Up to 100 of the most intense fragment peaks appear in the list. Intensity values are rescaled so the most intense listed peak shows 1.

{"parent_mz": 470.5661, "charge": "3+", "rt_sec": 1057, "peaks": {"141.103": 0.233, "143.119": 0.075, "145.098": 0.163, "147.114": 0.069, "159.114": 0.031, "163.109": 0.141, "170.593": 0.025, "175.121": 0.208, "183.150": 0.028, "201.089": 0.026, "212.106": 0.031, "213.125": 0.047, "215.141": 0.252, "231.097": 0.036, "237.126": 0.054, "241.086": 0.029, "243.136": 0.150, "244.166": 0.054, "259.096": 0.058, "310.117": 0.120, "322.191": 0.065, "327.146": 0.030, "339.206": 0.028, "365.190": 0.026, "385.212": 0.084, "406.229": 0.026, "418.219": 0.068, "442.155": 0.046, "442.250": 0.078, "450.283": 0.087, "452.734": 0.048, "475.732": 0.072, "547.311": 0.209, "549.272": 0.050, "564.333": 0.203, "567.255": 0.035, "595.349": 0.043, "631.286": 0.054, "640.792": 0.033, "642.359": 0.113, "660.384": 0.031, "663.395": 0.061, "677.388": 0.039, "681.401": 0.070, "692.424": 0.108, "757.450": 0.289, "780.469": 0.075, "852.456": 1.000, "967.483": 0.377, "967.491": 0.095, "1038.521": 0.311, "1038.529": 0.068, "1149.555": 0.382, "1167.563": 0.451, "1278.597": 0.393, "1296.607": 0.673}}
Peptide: IEEADC(+57.02)KNKFR [99%]
Modifications: carbamidomethylation on C6; Chemical formula: C59H96N18O20S; Mass error: -0.3 ppm; Matched intensity: 65%; Backbone bonds with an ion: 10 of 10; Neutral mass: 1408.676 Da; Order not fixed by the main ion series: none
Fragment annotation:
- 852.456: y6+
- 1296.607: y10+
- 1167.563: y9+
- 1278.597: y10-H2O+
- 1149.555: y9-H2O+
- 967.483: y7+
- 1038.521: y8+
- 215.141: a2+
- 175.121: y1+
- 564.333: y4+
- 243.136: b2+
- 692.424: y5+
- 450.283: y3+
- 475.732: y7-NH3++
- 418.219: y6-NH3++
- 322.191: y2+
- 259.096: internal EE
- 231.097: internal EE-CO
- 241.086: internal EE-H2O
- 201.089: internal EA

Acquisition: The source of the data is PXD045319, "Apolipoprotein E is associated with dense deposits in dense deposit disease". Organism of origin: Homo sapiens. Experimental condition: material: laser-microdissected glomeruli (FFPE kidney biopsy); clinical group: dense deposit disease. Digestion protease: trypsin.